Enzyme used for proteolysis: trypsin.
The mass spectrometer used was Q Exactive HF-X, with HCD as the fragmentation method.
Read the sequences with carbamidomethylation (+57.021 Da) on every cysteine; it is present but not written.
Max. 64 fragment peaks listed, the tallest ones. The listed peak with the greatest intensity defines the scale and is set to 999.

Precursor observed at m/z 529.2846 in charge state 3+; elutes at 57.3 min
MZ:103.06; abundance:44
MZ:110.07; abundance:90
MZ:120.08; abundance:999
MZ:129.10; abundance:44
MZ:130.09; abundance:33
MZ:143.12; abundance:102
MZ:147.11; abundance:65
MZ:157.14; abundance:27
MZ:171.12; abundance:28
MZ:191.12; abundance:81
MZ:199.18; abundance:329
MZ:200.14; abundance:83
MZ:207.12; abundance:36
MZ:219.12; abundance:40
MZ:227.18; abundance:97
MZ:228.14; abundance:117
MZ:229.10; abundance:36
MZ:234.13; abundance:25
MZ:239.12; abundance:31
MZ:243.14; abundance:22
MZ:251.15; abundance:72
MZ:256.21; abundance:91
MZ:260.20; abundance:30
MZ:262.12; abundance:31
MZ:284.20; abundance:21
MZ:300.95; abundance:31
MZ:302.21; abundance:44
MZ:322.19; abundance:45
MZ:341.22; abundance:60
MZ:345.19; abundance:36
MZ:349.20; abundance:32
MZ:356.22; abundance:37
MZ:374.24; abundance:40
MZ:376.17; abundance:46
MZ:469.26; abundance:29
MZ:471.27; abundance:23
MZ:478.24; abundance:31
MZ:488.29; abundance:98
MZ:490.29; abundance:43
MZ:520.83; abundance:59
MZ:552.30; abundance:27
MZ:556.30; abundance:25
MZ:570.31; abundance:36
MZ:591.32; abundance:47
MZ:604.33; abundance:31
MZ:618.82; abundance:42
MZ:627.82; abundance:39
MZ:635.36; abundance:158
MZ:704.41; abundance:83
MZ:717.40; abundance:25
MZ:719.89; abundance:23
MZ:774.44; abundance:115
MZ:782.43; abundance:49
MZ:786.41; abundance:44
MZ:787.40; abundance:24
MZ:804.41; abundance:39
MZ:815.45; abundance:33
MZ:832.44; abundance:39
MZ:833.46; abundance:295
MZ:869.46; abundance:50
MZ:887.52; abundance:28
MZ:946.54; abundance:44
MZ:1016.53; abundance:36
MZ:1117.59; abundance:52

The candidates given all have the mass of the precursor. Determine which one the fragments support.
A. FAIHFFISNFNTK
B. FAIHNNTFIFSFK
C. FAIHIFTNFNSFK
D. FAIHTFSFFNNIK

Best fit: D
Tally of matched b and y ions: 6 for A, 6 for B, 6 for C and 15 for D.

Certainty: 99%
Matched peaks: 110.07 (imm(H)), 120.08 (imm(F)), 129.10 (y1-H2O), 130.09 (y1-NH3), 147.11 (y1), 191.12 (a2), 200.14 (int(NI-CO)), 219.12 (b2), 228.14 (int(NI)), 229.10 (int(NN)), 234.13 (int(FN-CO)), 239.12 (int(HT)), 251.15 (int(IH)), 260.20 (y2), 262.12 (int(FN)), 322.19 (int(AIH)), 374.24 (y3), 376.17 (int(FNN)), 469.26 (b4), 471.27 (y4-NH3), 488.29 (y4), 552.30 (b5-H2O), 570.31 (b5), 618.82 (y10-H2O(2+)), 627.82 (y10(2+)), 635.36 (y5), 719.89 (y12(2+)), 782.43 (y6), 786.41 (b7-H2O), 804.41 (b7), 869.46 (y7), 1016.53 (y8), 1117.59 (y9)